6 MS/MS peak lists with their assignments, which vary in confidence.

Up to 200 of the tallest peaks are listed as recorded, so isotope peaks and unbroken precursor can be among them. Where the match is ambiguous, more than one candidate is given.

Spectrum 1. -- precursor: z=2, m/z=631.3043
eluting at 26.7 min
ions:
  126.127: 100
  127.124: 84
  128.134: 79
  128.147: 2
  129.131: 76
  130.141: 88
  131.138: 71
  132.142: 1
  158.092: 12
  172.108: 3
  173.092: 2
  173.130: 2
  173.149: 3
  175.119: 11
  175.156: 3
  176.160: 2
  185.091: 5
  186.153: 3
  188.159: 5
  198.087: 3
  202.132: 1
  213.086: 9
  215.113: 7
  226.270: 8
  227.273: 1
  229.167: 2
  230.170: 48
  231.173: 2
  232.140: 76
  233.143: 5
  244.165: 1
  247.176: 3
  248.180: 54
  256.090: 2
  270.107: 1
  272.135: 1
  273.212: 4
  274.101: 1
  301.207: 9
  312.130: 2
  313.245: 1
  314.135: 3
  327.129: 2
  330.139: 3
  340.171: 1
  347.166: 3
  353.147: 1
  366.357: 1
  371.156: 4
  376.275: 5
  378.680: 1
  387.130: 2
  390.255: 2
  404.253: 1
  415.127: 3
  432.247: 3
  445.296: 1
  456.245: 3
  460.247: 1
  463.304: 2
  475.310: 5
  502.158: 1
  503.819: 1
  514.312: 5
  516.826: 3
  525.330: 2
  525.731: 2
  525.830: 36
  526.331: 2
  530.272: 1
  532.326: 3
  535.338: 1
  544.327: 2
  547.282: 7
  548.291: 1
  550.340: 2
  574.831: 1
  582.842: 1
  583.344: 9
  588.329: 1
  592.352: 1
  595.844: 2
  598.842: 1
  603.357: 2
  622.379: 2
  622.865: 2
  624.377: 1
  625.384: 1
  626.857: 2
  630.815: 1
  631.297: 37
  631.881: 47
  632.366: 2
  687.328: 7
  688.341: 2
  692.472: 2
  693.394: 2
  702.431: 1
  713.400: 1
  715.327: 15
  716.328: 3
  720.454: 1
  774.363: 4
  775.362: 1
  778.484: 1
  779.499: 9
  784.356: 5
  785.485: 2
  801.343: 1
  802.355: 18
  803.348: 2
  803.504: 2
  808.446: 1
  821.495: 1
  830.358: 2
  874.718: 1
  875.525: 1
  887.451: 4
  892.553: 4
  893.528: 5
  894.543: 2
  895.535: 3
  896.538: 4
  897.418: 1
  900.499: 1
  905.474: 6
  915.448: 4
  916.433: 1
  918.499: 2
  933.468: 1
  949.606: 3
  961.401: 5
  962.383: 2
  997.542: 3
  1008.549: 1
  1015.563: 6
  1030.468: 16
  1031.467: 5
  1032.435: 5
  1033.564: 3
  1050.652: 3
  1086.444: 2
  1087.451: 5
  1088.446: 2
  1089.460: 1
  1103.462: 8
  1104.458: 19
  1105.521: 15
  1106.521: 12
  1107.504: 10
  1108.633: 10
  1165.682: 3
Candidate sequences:
  (+229.16)-AMN(-17.03)GESLDGR (likely, 70%)
Observed mass: 1260.594 Da
Annotated peaks: 175.119 (y1 +R), 232.140 (y2 +G), 347.166 (y3 +D), 460.247 (y4 +L), 547.282 (y5 +S), 830.358 (y8 +N(-17.03)GE), 961.401 (y9 +M), 301.207 (b1 +(+229.16)-A), 432.247 (b2 +M), 715.327 (b5 +N(-17.03)GE), 802.355 (b6 +S), 915.448 (b7 +L), 1030.468 (b8 +D), 158.092 (y1-NH3), 215.113 (y2-NH3), 330.139 (y3-NH3), 273.212 (a1), 404.253 (a2), 687.328 (a5), 774.363 (a6), 887.451 (a7), 256.090 (GES-H2O internal), 274.101 (GES internal), 415.127 (MN(-17.03)GE internal), 230.170 (cleaved tag), 126.127 (reporter ion), 127.124 (reporter ion), 128.134 (reporter ion), 129.131 (reporter ion), 130.141 (reporter ion), 131.138 (reporter ion), 132.142 (reporter ion M+1), 231.173 (cleaved tag M+1), 233.143 (y2 M+1), 716.328 (b5 M+1), 775.362 (a6 M+1), 1031.467 (b8 M+1)

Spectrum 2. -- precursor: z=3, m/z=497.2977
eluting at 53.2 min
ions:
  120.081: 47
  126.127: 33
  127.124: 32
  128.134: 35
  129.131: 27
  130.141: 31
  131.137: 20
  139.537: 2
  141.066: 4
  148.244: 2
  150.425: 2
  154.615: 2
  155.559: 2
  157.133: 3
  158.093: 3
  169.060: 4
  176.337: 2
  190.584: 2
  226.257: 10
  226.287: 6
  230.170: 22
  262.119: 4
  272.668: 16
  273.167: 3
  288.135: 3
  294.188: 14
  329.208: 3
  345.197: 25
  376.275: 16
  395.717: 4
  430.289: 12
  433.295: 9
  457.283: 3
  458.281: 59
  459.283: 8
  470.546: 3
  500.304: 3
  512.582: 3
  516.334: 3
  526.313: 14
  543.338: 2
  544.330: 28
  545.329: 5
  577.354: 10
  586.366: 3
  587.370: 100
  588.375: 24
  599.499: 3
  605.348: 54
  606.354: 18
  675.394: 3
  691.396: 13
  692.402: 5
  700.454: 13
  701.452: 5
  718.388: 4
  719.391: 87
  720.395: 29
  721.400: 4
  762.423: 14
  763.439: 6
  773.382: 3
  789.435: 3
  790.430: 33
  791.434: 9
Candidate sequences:
  (+229.16)-DLFNAIAT(-18.01)GK(+229.16) (very likely, 90%)
Mass error: +0.4 ppm
Intensity explained: 83%
Observed mass: 1488.871 Da
Annotated peaks: 376.275 (y1 +K(+229.16)), 433.295 (y2 +G), 516.334 (y3 +T(-18.01)), 587.370 (y4 +A), 294.188 (y4++), 700.454 (y5 +I), 345.197 (b1 +(+229.16)-D), 458.281 (b2 +L), 605.348 (b3 +F), 719.391 (b4 +N), 790.430 (b5 +A), 430.289 (a2), 577.354 (a3), 691.396 (a4), 141.066 (T(-18.01)G internal), 262.119 (FN internal), 120.081 (Imm-F), 230.170 (cleaved tag), 126.127 (reporter ion), 127.124 (reporter ion), 128.134 (reporter ion), 129.131 (reporter ion), 130.141 (reporter ion), 131.137 (reporter ion), 459.283 (b2 M+1), 588.375 (y4 M+1), 606.354 (b3 M+1), 692.402 (a4 M+1), 701.452 (y5 M+1), 720.395 (b4 M+1), 721.400 (b4 M+2), 791.434 (b5 M+1)

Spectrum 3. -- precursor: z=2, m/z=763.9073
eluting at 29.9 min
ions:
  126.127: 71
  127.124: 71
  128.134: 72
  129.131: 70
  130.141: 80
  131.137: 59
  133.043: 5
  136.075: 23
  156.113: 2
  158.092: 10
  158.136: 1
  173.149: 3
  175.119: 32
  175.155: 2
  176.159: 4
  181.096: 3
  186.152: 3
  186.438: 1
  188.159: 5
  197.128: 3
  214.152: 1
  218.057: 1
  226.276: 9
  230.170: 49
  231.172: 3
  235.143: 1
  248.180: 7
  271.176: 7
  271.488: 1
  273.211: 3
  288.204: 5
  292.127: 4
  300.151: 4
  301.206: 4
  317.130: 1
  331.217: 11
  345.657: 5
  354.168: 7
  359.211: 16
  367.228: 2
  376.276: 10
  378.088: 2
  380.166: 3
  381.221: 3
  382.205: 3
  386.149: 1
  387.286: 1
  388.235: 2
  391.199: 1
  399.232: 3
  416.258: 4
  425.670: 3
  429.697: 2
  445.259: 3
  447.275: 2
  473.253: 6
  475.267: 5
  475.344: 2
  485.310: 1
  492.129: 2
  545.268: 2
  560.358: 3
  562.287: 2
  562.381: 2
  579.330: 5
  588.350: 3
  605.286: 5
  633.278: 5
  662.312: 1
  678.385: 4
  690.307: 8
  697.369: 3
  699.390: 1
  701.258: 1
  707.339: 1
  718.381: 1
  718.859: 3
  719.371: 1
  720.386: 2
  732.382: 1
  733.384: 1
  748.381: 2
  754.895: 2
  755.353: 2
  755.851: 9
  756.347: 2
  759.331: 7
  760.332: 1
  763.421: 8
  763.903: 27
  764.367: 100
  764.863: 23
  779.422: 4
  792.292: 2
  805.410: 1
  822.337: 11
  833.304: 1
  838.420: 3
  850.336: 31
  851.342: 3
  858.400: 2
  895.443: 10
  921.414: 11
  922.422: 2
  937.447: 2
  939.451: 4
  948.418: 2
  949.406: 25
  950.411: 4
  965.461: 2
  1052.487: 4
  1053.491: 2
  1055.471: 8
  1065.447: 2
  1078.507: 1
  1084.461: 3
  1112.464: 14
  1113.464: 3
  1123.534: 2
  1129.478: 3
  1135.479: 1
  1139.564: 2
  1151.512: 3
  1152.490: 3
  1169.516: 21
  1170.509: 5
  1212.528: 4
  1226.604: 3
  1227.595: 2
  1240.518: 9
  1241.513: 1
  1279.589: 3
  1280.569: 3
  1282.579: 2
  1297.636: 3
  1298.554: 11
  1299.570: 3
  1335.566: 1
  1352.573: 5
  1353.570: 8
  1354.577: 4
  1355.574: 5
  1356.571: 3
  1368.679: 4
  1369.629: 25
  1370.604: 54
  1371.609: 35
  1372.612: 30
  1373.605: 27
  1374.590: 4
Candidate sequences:
  (+229.16)-ASSLC(+57.02)GC(+57.02)SVK(+229.16) (very likely, 85%)
Mass error: +0.1 ppm
Intensity explained: 41%
Observed mass: 1525.800 Da
Annotated peaks: 376.276 (y1 +K(+229.16)), 475.344 (y2 +V), 562.381 (y3 +S), 779.422 (y5 +GC(+57.02)), 939.451 (y6 +C(+57.02)), 1139.564 (y8 +SL), 1226.604 (y9 +S), 301.206 (b1 +(+229.16)-A), 388.235 (b2 +S), 475.267 (b3 +S), 588.350 (b4 +L), 748.381 (b5 +C(+57.02)), 805.410 (b6 +G), 1151.512 (b9 +C(+57.02)SV), 605.286 (y9-NH3++), 273.211 (a1), 447.275 (a3), 560.358 (a4), 720.386 (a5), 1123.534 (a9), 754.895 (precursor-H2O++), 763.903 (precursor++), 133.043 (Imm-C(cam)), 230.170 (cleaved tag), 126.127 (reporter ion), 127.124 (reporter ion), 128.134 (reporter ion), 129.131 (reporter ion), 130.141 (reporter ion), 131.137 (reporter ion), 231.172 (cleaved tag M+1)

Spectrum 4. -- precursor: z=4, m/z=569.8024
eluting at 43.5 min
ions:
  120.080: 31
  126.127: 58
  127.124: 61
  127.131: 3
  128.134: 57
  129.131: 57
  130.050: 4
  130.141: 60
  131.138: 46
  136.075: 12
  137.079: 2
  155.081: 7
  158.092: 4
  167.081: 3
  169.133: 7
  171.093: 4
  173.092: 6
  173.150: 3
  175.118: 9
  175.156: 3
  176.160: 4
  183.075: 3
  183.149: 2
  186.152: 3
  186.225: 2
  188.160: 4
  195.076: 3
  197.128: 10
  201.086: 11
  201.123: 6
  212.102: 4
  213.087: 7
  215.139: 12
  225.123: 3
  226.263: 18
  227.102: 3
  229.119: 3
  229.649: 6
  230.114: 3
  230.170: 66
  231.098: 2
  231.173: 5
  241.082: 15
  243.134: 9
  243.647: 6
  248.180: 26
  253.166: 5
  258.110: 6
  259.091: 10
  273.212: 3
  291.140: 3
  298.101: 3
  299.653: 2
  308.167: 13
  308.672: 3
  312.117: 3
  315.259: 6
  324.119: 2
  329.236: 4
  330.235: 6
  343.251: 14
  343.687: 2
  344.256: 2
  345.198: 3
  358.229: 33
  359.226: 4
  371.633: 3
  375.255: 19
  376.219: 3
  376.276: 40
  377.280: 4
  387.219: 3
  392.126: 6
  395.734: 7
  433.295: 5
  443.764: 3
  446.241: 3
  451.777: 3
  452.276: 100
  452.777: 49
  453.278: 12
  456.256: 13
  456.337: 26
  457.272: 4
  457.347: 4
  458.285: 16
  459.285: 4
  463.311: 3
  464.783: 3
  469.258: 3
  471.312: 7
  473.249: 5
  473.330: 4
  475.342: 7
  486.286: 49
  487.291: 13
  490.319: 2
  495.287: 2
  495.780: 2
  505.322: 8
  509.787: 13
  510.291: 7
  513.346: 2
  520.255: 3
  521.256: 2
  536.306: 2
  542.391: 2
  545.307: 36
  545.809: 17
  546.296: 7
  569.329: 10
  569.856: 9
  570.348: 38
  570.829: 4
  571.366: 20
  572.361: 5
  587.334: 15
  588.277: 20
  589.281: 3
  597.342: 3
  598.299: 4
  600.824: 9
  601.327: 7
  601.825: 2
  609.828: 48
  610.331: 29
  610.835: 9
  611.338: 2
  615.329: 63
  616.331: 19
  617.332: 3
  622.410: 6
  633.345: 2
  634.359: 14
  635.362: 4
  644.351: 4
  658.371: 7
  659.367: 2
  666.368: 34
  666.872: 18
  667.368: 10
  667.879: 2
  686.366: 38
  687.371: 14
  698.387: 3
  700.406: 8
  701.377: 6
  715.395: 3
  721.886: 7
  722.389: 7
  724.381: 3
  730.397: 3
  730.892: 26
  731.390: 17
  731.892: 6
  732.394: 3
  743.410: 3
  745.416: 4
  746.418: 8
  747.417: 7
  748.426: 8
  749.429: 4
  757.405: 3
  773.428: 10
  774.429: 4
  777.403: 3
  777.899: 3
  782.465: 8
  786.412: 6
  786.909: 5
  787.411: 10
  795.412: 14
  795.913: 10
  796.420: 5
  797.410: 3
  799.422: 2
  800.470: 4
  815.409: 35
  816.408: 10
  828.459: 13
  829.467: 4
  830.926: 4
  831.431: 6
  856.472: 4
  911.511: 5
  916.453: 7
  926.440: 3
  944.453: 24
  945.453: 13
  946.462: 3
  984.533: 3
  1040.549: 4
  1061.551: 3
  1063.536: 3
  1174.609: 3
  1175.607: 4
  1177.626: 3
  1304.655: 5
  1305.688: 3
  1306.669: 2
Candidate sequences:
  (+229.16)-QQEAEELEADIREEK(+229.16) selected as M+1 (near certain, 99%)
Intensity explained: 69%
Observed mass: 2275.180 Da (M+1 peak)
Annotated peaks: 376.276 (y1 +K(+229.16)), 505.322 (y2 +E), 253.166 (y2++), 634.359 (y3 +E), 395.734 (y4++ +R), 452.276 (y5++ +I), 509.787 (y6++ +D), 545.307 (y7++ +A), 609.828 (y8++ +E), 666.368 (y9++ +L), 730.892 (y10++ +E), 795.412 (y11++ +E), 830.926 (y12++ +A), 358.229 (b1 +(+229.16)-Q), 486.286 (b2 +Q), 615.329 (b3 +E), 686.366 (b4 +A), 815.409 (b5 +E), 944.453 (b6 +E), 773.428 (y4-NH3), 387.219 (y4-NH3++), 443.764 (y5-NH3++), 536.306 (y7-H2O++), 600.824 (y8-H2O++), 721.886 (y10-H2O++), 786.412 (y11-H2O++), 469.258 (b2-NH3), 598.299 (b3-NH3), 926.440 (b6-H2O), 330.235 (a1), 587.334 (a3), 658.371 (a4), 787.411 (a5), 916.453 (a6), 173.092 (EA-CO internal), 183.075 (EA-H2O internal), 201.086 (EA internal), 201.123 (DI-CO internal), 215.139 (EL-CO internal), 225.123 (EL-H2O internal), 229.119 (DI internal), 230.114 (QE-CO internal), 231.098 (EE-CO internal), 241.082 (EE-H2O internal), 243.134 (EL internal), 258.110 (QE internal), 259.091 (EE internal), 456.256 (ADIR internal), 230.170 (cleaved tag), 126.127 (reporter ion), 127.124 (reporter ion), 127.131 (reporter ion), 128.134 (reporter ion), 129.131 (reporter ion), 130.141 (reporter ion), 131.138 (reporter ion), 231.173 (cleaved tag M+1), 377.280 (y1 M+1), 452.777 (y5++ M+1), 453.278 (y5++ M+2), 487.291 (b2 M+1), 510.291 (y6++ M+1), 545.809 (y7++ M+1), 601.327 (y8-H2O++ M+1), 601.825 (y8-H2O++ M+2), 610.331 (y8++ M+1), 610.835 (y8++ M+2), 611.338 (y8++ M+3), 616.331 (b3 M+1), 617.332 (b3 M+2), 635.362 (y3 M+1), 666.872 (y9++ M+1), 667.368 (y9++ M+2), 687.371 (b4 M+1), 722.389 (y10-H2O++ M+1), 731.390 (y10++ M+1), 731.892 (y10++ M+2), 732.394 (y10++ M+3), 774.429 (y4-NH3 M+1), 786.909 (y11-H2O++ M+1), 795.913 (y11++ M+1), 796.420 (y11++ M+2), 816.408 (b5 M+1), 831.431 (y12++ M+1), 945.453 (b6 M+1), 946.462 (b6 M+2)

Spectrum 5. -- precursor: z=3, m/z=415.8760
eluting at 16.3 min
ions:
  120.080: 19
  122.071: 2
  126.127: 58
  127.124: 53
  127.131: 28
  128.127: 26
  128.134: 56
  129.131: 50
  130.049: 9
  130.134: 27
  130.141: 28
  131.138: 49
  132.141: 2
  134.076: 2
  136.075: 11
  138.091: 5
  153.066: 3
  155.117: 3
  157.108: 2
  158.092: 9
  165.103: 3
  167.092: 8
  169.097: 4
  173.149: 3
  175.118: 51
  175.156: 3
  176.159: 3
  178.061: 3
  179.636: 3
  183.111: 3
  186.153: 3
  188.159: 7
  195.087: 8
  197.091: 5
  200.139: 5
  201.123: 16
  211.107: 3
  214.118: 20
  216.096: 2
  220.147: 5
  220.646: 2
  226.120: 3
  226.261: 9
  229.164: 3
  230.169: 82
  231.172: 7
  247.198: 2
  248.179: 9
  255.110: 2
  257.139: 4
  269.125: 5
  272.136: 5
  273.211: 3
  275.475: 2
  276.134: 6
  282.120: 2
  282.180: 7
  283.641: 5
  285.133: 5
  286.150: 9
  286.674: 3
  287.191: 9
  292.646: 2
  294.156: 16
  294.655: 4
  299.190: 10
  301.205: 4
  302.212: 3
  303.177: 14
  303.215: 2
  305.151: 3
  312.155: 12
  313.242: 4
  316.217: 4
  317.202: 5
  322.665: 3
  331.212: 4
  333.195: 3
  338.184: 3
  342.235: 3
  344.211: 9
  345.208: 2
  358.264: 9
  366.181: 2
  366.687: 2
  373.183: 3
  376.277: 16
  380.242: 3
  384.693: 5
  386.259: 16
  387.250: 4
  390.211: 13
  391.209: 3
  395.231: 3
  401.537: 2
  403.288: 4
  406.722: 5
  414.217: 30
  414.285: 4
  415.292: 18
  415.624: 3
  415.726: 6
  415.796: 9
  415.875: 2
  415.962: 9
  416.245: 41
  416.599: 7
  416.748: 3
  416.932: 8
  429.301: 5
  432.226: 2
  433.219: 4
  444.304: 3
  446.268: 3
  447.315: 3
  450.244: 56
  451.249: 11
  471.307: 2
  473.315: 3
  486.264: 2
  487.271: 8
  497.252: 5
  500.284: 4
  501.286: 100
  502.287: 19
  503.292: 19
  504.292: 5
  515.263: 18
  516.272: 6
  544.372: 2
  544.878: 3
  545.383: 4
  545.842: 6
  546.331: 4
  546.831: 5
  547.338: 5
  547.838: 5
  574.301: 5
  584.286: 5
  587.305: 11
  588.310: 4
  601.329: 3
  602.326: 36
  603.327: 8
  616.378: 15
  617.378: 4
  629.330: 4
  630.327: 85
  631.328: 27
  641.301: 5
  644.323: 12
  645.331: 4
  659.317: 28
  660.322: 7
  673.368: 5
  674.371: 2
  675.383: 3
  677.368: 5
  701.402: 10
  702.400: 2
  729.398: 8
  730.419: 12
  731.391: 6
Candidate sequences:
  (+229.16)-SD(-18.01)TSGHFQR (toss-up, 40%)
  (+229.16)-SDT(-18.01)SGHFQR (long shot, 30%)
  (+229.16)-S(-18.01)DTSGHFQR (long shot, 20%)
Positional isomers that this scan does not fully resolve.
Observed mass: 1244.606 Da
Annotated peaks for the first candidate: 175.118 (y1 +R), 303.177 (y2 +Q), 450.244 (y3 +F), 587.305 (y4 +H), 294.156 (y4++), 644.323 (y5 +G), 322.665 (y5++), 366.181 (y6++ +S), 317.202 (b1 +(+229.16)-S), 414.217 (b2 +D(-18.01)), 515.263 (b3 +T), 659.317 (b5 +SG), 157.108 (y1-H2O), 158.092 (y1-NH3), 286.150 (y2-NH3), 433.219 (y3-NH3), 497.252 (b3-H2O), 584.286 (b4-H2O), 641.301 (b5-H2O), 487.271 (a3), 415.875 (precursor+++), 282.120 (SGH internal), 120.080 (Imm-F), 230.169 (cleaved tag), 126.127 (reporter ion), 127.124 (reporter ion), 127.131 (reporter ion), 128.127 (reporter ion), 128.134 (reporter ion), 129.131 (reporter ion), 130.134 (reporter ion), 130.141 (reporter ion), 131.138 (reporter ion), 132.141 (reporter ion M+1), 231.172 (cleaved tag M+1), 294.655 (y4++ M+1), 451.249 (y3 M+1), 588.310 (y4 M+1), 645.331 (y5 M+1), 660.322 (b5 M+1)

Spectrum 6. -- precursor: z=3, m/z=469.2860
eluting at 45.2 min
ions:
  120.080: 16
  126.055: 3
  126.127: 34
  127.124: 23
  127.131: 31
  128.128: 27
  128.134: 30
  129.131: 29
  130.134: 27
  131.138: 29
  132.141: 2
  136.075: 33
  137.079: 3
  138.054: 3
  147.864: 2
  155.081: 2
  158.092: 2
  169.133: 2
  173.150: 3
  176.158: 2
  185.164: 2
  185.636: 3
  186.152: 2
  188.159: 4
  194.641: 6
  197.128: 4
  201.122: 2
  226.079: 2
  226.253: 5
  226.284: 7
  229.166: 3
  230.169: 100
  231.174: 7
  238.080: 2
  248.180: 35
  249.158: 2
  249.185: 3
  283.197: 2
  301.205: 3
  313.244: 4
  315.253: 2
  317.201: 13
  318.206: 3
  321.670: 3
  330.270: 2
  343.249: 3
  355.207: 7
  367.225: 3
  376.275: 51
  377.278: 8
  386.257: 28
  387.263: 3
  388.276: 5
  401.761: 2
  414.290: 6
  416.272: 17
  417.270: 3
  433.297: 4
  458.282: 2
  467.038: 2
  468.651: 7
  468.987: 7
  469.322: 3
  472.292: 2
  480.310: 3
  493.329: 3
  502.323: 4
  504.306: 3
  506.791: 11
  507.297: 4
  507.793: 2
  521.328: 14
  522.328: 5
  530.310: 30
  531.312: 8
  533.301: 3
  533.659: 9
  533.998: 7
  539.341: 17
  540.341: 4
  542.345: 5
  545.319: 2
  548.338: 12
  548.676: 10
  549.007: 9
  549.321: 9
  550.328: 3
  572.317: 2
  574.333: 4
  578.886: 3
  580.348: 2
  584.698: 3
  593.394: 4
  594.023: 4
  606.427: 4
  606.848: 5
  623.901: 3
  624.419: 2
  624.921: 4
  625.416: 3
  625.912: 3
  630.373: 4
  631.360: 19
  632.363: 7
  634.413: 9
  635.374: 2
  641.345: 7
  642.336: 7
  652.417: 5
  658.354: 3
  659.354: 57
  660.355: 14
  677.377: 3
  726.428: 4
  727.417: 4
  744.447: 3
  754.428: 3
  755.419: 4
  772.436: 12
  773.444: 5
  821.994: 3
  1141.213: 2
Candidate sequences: no reliable match
Observed mass: 1404.836 Da

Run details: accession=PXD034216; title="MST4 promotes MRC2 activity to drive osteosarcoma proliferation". The sample was sourced from Homo sapiens. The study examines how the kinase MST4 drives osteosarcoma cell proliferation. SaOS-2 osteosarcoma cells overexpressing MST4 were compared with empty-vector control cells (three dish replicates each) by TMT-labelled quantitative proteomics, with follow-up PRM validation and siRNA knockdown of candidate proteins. Digested with trypsin. Fragment spectra were generated by HCD and measured on Orbitrap Fusion.